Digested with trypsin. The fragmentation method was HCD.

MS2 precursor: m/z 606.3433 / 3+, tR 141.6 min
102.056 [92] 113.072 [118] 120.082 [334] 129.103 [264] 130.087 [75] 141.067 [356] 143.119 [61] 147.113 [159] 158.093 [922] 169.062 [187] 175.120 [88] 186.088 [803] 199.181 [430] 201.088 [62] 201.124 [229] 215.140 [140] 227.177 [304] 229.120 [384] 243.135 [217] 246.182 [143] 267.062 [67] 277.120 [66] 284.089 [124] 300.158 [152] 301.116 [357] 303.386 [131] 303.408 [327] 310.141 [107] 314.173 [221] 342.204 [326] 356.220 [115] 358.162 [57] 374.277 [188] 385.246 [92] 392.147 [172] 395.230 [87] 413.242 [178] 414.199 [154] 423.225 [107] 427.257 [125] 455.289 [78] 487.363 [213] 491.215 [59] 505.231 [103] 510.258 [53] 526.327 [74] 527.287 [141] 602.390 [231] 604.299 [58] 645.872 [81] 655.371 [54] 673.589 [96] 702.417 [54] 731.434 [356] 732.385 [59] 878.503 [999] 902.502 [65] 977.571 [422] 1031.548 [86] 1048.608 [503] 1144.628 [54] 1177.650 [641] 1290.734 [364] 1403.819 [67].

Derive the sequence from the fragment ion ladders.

The 3+ precursor at m/z 606.3433 corresponds to a neutral mass of 1816.008 Da.

y fragments, read from the C-terminus, starting with one water and one proton (19.018):
y1 147.113: +128.095 = K
y2 246.182: +99.069 = V
y3 374.277: +128.095 = K
y4 487.363: +113.086 = L/I
y5 602.390: +115.027 = D
y6 731.434: +129.044 = E
y7 878.503: +147.069 = F
y8 977.571: +99.068 = V
y9 1048.608: +71.037 = A
y10 1177.650: +129.042 = E
y11 1290.734: +113.084 = L/I
y12 1403.819: +113.085 = L/I
From the last y ion up to MH+: 413.20 = residues not identified by this step

We read the b series from the N-terminus, starting from a proton (1.007):
b2 186.088: +185.081 = maybe A + N, or G + Q; order not shown
b3 301.116: +115.028 = D
b4 414.199: +113.083 = L/I
b5 527.287: +113.088 = L/I

What the steps support is <185.081>DLLLEAVFEDLKVK; they leave the rest open. Mass does not tell L from I, so L stands for either.

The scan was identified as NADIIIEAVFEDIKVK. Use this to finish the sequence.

Gap 185.081 -> NA (185.080)
Its calculated mass is 1815.998 Da, and the precursor gives 1816.008.

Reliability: secure
Assignments: 102.06 is immonium E | 120.08 is immonium F | 129.10 is y1-H2O | 130.09 is y1-NH3 | 147.11 is y1 | 158.09 is a2 | 169.06 is b2-NH3 | 186.09 is b2 | 199.18 is int II-CO | 201.09 is int EA | 201.12 is int DI-CO | 215.14 is int IE-CO | 227.18 is int II | 229.12 is int DI | 243.14 is int IE | 246.18 is y2 | 277.12 is int FE | 284.09 is b3-NH3 | 300.16 is int ADI | 301.12 is b3 | 314.17 is int IEA | 342.20 is int DII | 356.22 is int IIE | 358.16 is int EDI | 374.28 is y3 | 392.15 is int FED | 413.24 is int ADII | 414.20 is b4 | 427.26 is int IIEA | 455.29 is int DIII | 487.36 is y4 | 491.22 is int VFED | 505.23 is int FEDI | 510.26 is b5-NH3 | 527.29 is b5 | 602.39 is y5 | 645.87 is y11++ | 702.42 is y12++ | 731.43 is y6 | 878.50 is y7 | 977.57 is y8 | 1048.61 is y9 | 1177.65 is y10 | 1290.73 is y11 | 1403.82 is y12